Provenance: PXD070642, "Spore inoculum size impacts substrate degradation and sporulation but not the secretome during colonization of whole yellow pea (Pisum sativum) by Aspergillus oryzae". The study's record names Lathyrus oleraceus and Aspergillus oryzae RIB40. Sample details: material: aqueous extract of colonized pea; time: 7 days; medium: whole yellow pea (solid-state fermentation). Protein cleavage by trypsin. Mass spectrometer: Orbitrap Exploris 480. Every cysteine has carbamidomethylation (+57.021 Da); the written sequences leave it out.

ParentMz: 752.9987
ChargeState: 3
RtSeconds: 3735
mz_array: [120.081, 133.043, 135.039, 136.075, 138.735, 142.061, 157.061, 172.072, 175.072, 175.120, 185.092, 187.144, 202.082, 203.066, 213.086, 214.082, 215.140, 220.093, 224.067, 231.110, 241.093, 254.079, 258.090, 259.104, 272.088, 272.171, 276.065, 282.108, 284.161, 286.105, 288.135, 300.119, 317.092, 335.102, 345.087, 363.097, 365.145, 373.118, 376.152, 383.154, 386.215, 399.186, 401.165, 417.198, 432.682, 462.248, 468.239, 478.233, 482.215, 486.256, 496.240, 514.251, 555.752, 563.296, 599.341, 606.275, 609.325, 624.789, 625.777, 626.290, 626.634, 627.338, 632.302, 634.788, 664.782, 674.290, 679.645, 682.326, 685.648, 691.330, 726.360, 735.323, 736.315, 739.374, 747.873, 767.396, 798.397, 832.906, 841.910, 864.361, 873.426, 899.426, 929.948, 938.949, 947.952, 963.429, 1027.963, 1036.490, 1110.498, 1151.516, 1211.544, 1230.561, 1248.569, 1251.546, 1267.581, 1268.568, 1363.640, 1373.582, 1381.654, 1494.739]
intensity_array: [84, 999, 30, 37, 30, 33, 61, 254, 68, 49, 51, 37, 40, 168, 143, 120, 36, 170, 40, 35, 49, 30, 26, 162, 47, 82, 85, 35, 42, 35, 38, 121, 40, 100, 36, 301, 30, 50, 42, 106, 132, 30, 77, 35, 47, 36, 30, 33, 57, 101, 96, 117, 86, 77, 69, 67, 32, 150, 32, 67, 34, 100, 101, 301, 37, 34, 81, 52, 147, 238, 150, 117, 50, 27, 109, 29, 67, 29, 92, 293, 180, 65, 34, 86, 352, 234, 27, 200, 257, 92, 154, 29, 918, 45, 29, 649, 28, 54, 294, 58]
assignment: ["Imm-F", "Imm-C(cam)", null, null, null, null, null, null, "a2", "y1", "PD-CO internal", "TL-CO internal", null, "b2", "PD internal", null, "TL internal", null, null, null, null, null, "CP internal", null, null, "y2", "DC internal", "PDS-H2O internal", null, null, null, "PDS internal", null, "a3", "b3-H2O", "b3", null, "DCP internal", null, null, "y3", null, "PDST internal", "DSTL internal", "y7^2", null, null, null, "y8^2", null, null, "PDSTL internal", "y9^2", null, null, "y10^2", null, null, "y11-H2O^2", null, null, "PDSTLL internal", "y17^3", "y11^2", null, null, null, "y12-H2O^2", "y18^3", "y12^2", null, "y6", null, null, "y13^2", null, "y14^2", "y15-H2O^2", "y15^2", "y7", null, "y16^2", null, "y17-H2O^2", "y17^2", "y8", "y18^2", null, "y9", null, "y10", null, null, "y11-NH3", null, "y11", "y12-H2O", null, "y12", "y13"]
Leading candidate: SDCPDSTLLGTFVEN(-17.03)HDNPR [70%]
Neutral mass: 2255.974 Da